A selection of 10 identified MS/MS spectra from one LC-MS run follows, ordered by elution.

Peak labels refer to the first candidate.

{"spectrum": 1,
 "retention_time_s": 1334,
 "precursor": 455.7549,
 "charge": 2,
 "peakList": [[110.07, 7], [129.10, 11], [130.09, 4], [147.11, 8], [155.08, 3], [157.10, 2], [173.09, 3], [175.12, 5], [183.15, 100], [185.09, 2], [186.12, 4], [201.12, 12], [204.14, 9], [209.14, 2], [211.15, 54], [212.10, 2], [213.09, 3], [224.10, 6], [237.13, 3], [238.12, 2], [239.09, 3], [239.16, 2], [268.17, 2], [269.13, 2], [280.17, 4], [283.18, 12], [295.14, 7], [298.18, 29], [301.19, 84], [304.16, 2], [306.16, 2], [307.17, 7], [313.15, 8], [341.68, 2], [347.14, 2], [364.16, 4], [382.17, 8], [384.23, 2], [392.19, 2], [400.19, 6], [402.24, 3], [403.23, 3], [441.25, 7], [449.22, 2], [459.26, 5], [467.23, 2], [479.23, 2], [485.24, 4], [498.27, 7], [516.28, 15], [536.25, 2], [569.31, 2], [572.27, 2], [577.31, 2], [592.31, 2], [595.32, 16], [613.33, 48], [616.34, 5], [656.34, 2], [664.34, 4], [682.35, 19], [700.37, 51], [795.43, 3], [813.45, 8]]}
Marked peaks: 183.15 a2, 301.19 y3, 211.15 b2, 700.37 y8, 613.33 y7, 298.18 b3, 682.35 y8-H2O, 595.32 y7-H2O, 516.28 y6, 283.18 y3-H2O, 201.12 LS internal, 129.10 y1-H2O, 204.14 y2, 313.15 PGGT internal, 813.45 y9, 147.11 y1, 307.17 y7^2, 441.25 y5-H2O, 498.27 y6-H2O, 459.26 y5, 130.09 y1-NH3, 280.17 b3-H2O, 186.12 y2-H2O, 402.24 y4, 155.08 PG internal, 467.23 PGGTPG internal, 341.68 y8-H2O^2, 157.10 SP-CO internal, 212.10 PGG internal, 185.09 SP internal, 592.31 b7-H2O, 384.23 y4-H2O
Best match: PLSPGGTPGK (confidence 0.99)
Precursor mass error: +3.6 ppm; Intensity explained: 84%; Backbone bonds with an ion: 9 of 9; Measured neutral mass: 909.495 Da

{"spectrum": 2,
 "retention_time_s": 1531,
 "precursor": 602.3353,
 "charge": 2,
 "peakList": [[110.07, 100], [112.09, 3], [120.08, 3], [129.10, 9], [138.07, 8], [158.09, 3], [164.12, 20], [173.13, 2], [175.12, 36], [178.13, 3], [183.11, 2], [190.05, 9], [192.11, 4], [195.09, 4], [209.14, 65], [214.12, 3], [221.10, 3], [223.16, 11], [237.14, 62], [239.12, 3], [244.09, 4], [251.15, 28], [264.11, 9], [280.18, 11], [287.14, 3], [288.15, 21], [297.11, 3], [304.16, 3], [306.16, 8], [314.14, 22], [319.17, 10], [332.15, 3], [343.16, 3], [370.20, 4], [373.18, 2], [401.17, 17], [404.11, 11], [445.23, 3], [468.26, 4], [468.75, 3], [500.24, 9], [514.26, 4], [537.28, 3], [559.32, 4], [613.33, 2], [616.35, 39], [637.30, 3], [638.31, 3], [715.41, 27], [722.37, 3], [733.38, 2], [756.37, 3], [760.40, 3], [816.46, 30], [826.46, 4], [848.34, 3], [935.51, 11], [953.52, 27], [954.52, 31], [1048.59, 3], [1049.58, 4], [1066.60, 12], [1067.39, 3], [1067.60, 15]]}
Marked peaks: 110.07 Imm-H, 616.35 y6, 175.12 y1, 954.52 y9 13C, 816.46 y8, 251.15 b2, 953.52 y9, 715.41 y7, 1066.60 y10, 935.51 y9-H2O, 223.16 a2, 370.20 b3-H2O, 468.26 y9-H2O^2, 1049.58 y10-NH3, 559.32 y5, 1048.59 y10-H2O, 304.16 y2, 239.12 HT internal, 221.10 HT-H2O internal, 287.14 y2-NH3, 468.75 y9-NH3^2, 214.12 VGG internal, 112.09 Imm-R-NH3, 158.09 y1-NH3
Best match: HLHTVGGVVER (confidence 0.99)
Precursor mass error: +3.4 ppm; Intensity explained: 51%; Backbone bonds with an ion: 8 of 10; Measured neutral mass: 1202.656 Da

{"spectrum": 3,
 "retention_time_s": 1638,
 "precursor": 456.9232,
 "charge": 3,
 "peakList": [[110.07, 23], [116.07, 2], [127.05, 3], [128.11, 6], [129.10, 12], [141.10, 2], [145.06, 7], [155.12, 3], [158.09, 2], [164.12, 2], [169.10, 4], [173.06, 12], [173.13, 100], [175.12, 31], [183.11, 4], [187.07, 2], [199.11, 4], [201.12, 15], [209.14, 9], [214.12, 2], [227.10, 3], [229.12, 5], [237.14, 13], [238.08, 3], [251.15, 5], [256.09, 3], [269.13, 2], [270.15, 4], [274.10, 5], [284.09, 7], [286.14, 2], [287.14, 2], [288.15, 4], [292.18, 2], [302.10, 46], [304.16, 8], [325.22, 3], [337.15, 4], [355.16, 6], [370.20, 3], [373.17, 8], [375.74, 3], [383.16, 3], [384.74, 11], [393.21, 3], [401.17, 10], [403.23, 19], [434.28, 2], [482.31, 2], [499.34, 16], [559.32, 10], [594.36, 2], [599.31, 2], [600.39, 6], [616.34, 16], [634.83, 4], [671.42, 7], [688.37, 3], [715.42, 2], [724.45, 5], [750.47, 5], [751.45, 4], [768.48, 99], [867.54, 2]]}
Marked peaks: 173.13 a2, 768.48 y7, 302.10 N[+0.9840]GE internal, 175.12 y1, 499.34 y4, 201.12 b2, 173.06 N[+0.9840]G internal, 384.74 y7^2, 401.17 VN[+0.9840]GE internal, 373.17 b4, 671.42 y6, 284.09 N[+0.9840]GE-H2O internal, 145.06 N[+0.9840]G-CO internal, 355.16 b4-H2O, 600.39 y5, 750.47 y7-H2O, 229.12 EV internal, 751.45 y7-NH3, 199.11 TP internal, 270.15 PAT internal, 183.11 b2-H2O, 169.10 PA internal, 375.74 y7-H2O^2, 325.22 PVK internal, 158.09 y1-NH3, 482.31 y4-NH3, 187.07 GE internal, 141.10 PA-CO internal, 594.36 PATPVK internal, 292.18 y5-NH3^2, 867.54 y8, 434.28 y8^2
Best match: TVN[+0.9840]GEVPATPVKR (confidence 0.99)
Precursor mass error: +5.0 ppm; Intensity explained: 70%; Backbone bonds with an ion: 8 of 12; Measured neutral mass: 1367.748 Da

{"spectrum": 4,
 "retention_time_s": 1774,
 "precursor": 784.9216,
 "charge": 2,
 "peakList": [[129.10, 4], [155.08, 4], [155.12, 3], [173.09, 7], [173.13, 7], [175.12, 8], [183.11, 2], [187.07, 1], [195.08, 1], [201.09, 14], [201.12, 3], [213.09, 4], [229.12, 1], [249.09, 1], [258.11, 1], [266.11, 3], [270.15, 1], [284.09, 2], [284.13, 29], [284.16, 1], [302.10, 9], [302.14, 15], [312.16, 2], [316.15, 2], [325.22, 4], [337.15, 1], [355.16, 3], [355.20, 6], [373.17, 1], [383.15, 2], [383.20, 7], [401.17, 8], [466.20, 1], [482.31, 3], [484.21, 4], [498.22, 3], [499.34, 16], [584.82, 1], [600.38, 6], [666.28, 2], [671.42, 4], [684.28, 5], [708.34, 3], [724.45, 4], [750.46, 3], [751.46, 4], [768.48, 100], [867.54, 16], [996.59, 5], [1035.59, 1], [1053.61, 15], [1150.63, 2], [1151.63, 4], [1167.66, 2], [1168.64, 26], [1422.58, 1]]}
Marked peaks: 768.48 y7, 284.13 b3-H2O, 1168.64 y11, 499.34 y4, 867.54 y8, 1053.61 y10, 302.14 b3, 201.09 b2, 302.10 N[+0.9840]GE internal, 175.12 y1, 401.17 VN[+0.9840]GE internal, 173.09 a2, 173.13 TV-CO internal, 383.20 b4-H2O, 600.38 y5, 684.28 b7-H2O, 996.59 y9, 751.46 y7-NH3, 671.42 y6, 325.22 PVK internal, 482.31 y4-NH3, 201.12 TV internal, 750.46 y7-H2O, 498.22 b5-H2O, 1150.63 y11-H2O, 183.11 TV-H2O internal, 316.15 TVN[+0.9840] internal, 373.17 TVN[+0.9840]G internal, 584.82 y11^2, 1035.59 y10-H2O, 229.12 EV internal, 270.15 PAT internal, 187.07 GE internal
Best match: AETVN[+0.9840]GEVPATPVKR (confidence 0.99)
Precursor mass error: +5.1 ppm; Intensity explained: 85%; Backbone bonds with an ion: 11 of 14; Measured neutral mass: 1567.829 Da

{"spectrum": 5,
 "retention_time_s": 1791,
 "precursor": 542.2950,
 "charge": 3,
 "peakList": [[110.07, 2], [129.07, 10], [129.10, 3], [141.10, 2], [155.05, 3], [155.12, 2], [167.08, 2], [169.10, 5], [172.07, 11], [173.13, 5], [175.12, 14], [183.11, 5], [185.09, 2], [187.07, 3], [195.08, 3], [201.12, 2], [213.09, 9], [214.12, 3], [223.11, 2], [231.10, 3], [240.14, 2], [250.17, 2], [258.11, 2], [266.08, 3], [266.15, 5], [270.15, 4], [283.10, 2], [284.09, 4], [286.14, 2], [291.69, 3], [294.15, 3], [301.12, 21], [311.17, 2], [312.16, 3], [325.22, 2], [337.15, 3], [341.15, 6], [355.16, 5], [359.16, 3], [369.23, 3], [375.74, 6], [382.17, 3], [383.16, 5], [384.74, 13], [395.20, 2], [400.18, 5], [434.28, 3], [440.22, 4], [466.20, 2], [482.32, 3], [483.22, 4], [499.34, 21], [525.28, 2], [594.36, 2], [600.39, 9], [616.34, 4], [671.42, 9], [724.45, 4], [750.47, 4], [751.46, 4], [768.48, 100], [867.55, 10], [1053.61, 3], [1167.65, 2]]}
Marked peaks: 768.48 y7, 499.34 y4, 301.12 NGE internal, 175.12 y1, 384.74 y7^2, 172.07 NG internal, 867.55 y8, 129.07 b2, 213.09 ET-H2O internal, 671.42 y6, 600.39 y5, 341.15 b4-H2O, 375.74 y7-H2O^2, 169.10 PA internal, 173.13 TV-CO internal, 400.18 VNGE internal, 183.11 TV-H2O internal, 270.15 PAT internal, 750.47 y7-H2O, 751.46 y7-NH3, 440.22 b5-H2O, 482.32 y4-NH3, 434.28 y8^2, 1053.61 y10, 187.07 GE internal, 291.69 y5-H2O^2, 231.10 ET internal, 214.12 VN internal, 359.16 b4, 325.22 PVK internal, 201.12 TV internal, 594.36 PATPVK internal, 283.10 NGE-H2O internal, 141.10 PA-CO internal, 286.14 GEV internal, 258.11 b3, 1167.65 y11, 250.17 y4^2
Best match: GAETVNGEVPATPVKR (confidence 0.99)
Precursor mass error: +3.2 ppm; Intensity explained: 80%; Backbone bonds with an ion: 11 of 15; Measured neutral mass: 1623.863 Da

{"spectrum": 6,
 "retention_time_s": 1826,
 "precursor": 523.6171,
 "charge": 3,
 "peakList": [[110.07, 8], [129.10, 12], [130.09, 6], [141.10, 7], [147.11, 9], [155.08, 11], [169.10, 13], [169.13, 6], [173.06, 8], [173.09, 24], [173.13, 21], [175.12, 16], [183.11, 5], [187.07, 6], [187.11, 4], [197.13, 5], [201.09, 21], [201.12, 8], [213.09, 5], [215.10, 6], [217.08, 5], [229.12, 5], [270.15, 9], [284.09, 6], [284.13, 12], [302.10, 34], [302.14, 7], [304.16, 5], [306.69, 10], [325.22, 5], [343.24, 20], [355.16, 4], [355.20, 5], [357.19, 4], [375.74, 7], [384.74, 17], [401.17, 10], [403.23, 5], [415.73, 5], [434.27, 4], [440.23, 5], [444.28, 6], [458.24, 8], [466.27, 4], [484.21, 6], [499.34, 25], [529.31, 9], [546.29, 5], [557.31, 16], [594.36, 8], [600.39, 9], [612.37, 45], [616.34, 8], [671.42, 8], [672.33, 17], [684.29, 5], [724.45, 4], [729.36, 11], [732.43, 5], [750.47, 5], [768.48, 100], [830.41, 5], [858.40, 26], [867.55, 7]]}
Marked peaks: 768.48 y7, 302.10 N[+0.9840]GE internal, 499.34 y4, 173.09 a2, 201.09 b2, 384.74 y7^2, 175.12 y1, 284.13 b3-H2O, 401.17 VN[+0.9840]GE internal, 270.15 PAT internal, 600.39 y5, 594.36 PATPVK internal, 671.42 y6, 375.74 y7-H2O^2, 302.14 b3, 867.55 y8, 284.09 N[+0.9840]GE-H2O internal, 684.29 b7-H2O, 750.47 y7-H2O, 325.22 PVK internal, 434.27 y8^2, 466.27 PATPV internal
Best match: AETVN[+0.9840]GEVPATPVKR (confidence 0.99)
Precursor mass error: +5.7 ppm; Intensity explained: 47%; Backbone bonds with an ion: 8 of 14; Measured neutral mass: 1567.829 Da

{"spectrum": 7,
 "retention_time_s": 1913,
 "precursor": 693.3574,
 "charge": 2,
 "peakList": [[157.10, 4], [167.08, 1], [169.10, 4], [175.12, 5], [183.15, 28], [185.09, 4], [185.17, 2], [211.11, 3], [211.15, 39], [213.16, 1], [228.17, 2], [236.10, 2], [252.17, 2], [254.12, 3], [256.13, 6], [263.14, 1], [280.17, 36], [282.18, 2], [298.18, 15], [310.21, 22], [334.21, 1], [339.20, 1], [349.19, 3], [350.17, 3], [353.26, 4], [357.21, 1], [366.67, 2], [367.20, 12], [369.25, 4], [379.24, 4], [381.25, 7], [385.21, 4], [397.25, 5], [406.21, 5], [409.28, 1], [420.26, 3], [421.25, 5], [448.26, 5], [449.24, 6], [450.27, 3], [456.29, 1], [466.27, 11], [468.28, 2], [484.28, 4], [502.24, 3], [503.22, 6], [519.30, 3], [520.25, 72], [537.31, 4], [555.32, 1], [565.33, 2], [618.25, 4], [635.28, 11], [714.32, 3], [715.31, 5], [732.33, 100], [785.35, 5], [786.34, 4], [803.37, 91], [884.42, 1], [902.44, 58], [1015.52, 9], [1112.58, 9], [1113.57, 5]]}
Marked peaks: 732.33 y7, 803.37 y8, 520.25 y5, 902.44 y9, 211.15 PL internal, 280.17 SPL-H2O internal, 183.15 PL-CO internal, 310.21 PLV internal, 298.18 SPL internal, 466.27 b5-H2O, 635.28 y6, 1015.52 y10, 1112.58 y11, 381.25 PLVA internal, 503.22 y5-NH3, 256.13 b3-H2O, 175.12 y1, 397.25 SPLV internal, 715.31 y7-NH3, 406.21 y4, 785.35 y8-H2O, 484.28 b5, 169.10 b2-H2O, 618.25 y6-NH3, 385.21 SSPL internal, 786.34 y8-NH3, 185.09 SP internal, 157.10 SP-CO internal, 714.32 y7-H2O, 349.19 y3, 502.24 y5-H2O, 185.17 LV-CO internal, 366.67 y7^2, 565.33 b6-H2O, 456.29 a5, 167.08 SP-H2O internal, 884.42 y9-H2O, 213.16 LV internal
Best match: VSSPLVAPDNGSSR (confidence 0.99)
Precursor mass error: +4.0 ppm; Intensity explained: 87%; Backbone bonds with an ion: 10 of 13; Measured neutral mass: 1384.700 Da

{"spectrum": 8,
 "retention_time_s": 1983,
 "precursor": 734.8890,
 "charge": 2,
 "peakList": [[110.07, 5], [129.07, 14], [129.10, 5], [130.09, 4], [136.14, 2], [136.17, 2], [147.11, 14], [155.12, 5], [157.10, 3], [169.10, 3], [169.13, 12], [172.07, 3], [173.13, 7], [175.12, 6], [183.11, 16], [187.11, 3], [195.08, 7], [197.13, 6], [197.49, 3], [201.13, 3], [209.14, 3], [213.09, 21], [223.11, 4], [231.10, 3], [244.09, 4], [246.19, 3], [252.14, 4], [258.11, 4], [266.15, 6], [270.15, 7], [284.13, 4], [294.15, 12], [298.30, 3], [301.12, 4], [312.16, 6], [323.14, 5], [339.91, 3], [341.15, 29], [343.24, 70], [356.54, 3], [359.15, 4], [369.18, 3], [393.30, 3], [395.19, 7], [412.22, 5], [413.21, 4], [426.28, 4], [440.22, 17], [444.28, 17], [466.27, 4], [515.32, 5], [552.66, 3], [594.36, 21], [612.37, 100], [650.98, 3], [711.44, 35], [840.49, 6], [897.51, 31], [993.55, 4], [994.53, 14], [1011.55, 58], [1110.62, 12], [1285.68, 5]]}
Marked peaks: 612.37 y6, 343.24 y3, 1011.55 y10, 711.44 y7, 897.51 y9, 341.15 b4-H2O, 594.36 y6-H2O, 213.09 ET-H2O internal, 444.28 y4, 440.22 b5-H2O, 183.11 TV-H2O internal, 129.07 b2, 147.11 y1, 994.53 y10-NH3, 1110.62 y11, 169.13 VP-CO internal, 173.13 TV-CO internal, 270.15 PAT internal, 840.49 y8, 197.13 VP internal, 129.10 y1-H2O, 515.32 y5, 993.55 y10-H2O, 466.27 PATPV internal, 130.09 y1-NH3, 258.11 b3, 426.28 y4-H2O, 359.15 b4, 252.14 PAT-H2O internal, 201.13 TV internal, 169.10 PA internal, 231.10 ET internal, 246.19 y2, 172.07 NG internal
Best match: GAETVNGEVPATPVK (confidence 0.99)
Precursor mass error: +4.4 ppm; Intensity explained: 82%; Backbone bonds with an ion: 13 of 14; Measured neutral mass: 1467.763 Da

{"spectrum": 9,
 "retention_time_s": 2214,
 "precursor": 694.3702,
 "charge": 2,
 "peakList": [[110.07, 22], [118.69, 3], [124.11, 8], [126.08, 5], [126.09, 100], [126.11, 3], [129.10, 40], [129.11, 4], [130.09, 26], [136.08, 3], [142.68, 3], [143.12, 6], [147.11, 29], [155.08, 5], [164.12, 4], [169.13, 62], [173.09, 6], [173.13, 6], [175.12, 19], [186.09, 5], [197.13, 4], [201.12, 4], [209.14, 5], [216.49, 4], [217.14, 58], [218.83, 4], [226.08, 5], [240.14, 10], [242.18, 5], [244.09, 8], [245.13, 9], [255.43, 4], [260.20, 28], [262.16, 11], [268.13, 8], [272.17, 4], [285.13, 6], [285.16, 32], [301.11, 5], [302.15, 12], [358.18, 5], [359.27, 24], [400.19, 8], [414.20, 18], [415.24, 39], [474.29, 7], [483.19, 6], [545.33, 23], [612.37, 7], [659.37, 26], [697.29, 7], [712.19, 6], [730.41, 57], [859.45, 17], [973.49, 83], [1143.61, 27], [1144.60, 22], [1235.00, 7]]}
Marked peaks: 126.09 Imm-K(ac)-NH3, 973.49 y9, 217.14 a2, 730.41 y7, 129.10 y1-H2O, 415.24 b3, 285.16 K[+42.0106]N internal, 147.11 y1, 260.20 y2, 1143.61 y10, 659.37 y6, 130.09 y1-NH3, 359.27 y3, 545.33 y5, 414.20 K[+42.0106]NE internal, 859.45 y8, 302.15 MK[+42.0106] internal, 245.13 b2, 244.09 NE internal, 400.19 NADV internal, 474.29 y4, 143.12 Imm-K(ac), 186.09 AN internal, 226.08 NE-H2O internal, 301.11 NAD internal, 242.18 y2-H2O
Best match: IMK[+42.0106]NEANADVLK (confidence 0.90); or [+42.0106]-IMKNEANADVLK (confidence 0.10)
Positional isomers that this scan does not fully resolve.
Precursor mass error: +5.9 ppm; Intensity explained: 71%; Backbone bonds with an ion: 10 of 11; Measured neutral mass: 1386.726 Da

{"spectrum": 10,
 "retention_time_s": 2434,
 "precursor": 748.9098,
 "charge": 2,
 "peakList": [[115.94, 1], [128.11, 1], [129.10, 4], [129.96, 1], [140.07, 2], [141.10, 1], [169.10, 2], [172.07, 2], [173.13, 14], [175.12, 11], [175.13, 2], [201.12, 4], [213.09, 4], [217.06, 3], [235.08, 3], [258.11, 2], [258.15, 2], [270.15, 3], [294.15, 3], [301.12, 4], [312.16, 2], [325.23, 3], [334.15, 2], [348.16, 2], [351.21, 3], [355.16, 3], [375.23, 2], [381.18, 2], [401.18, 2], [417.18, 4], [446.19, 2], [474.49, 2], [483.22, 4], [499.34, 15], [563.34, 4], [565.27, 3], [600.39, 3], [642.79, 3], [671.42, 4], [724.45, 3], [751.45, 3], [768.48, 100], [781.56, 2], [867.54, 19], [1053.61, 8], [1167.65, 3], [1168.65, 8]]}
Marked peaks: 768.48 y7, 867.54 y8, 499.34 y4, 173.13 TV-CO internal, 175.12 y1, 1053.61 y10, 201.12 TV internal, 301.12 NGE internal, 213.09 b2-H2O, 483.22 b5-H2O, 671.42 y6, 270.15 PAT internal, 1167.65 y11, 751.45 y7-NH3, 600.39 y5, 325.23 PVK internal, 312.16 b3-H2O, 169.10 PA internal, 172.07 NG internal, 141.10 PA-CO internal
Best match: ETVNGEVPATPVKR (confidence 0.99)
Precursor mass error: +3.7 ppm; Intensity explained: 75%; Backbone bonds with an ion: 8 of 13; Measured neutral mass: 1495.805 Da

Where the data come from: Sample origin: Homo sapiens. Note that fragmentation was by HCD.